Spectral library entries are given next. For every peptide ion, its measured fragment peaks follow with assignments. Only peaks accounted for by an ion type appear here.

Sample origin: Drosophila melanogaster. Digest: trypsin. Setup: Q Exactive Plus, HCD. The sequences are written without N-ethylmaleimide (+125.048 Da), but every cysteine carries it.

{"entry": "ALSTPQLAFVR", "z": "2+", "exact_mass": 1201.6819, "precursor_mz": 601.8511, "peaks": [[84.045, 9, "Q-17 immonium"], [86.097, 92, "L/I immonium"], [101.072, 5, "Q immonium"], [120.081, 17, "F immonium"], [157.134, 61, "a2"], [175.119, 18, "y1"], [185.129, 48, "b2"], [201.123, 5, "internal-LS"], [226.118, 7, "internal-PQ"], [254.150, 14, "b3-18"], [272.161, 11, "b3"], [355.198, 18, "b4-18"], [415.748, 52, "y7(2+)"], [421.256, 8, "y3"], [457.268, 5, "y8-18(2+)"], [466.273, 9, "y8(2+)"], [492.295, 10, "y4"], [605.377, 11, "y5"], [733.440, 6, "y6"], [830.489, 100, "y7"], [931.537, 11, "y8"], [1018.569, 45, "y9"]]}
Conf.: 0.99

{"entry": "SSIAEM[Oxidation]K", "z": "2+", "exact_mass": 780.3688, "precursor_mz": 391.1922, "peaks": [[60.045, 20, "a1"], [84.045, 5, "E-18 immonium"], [84.082, 9, "K-17 immonium"], [86.097, 100, "L/I immonium"], [102.056, 9, "E immonium"], [104.054, 3, "M immonium"], [129.103, 11, "y1-18"], [130.087, 3, "y1-17"], [147.077, 32, "a2"], [147.113, 9, "y1"], [175.072, 31, "b2"], [230.150, 4, "y2-64"], [270.145, 13, "b3-18"], [288.156, 4, "b3"], [294.148, 10, "y2"], [304.160, 13, "y5(2+)"], [341.182, 3, "b4-18"], [382.186, 5, "prec-18(2+)"], [405.181, 5, "y3-18"], [423.191, 5, "y3"], [430.230, 11, "y4-64"], [494.229, 36, "y4"], [543.315, 8, "y5-64"], [607.313, 14, "y5"]]}
Conf.: 0.99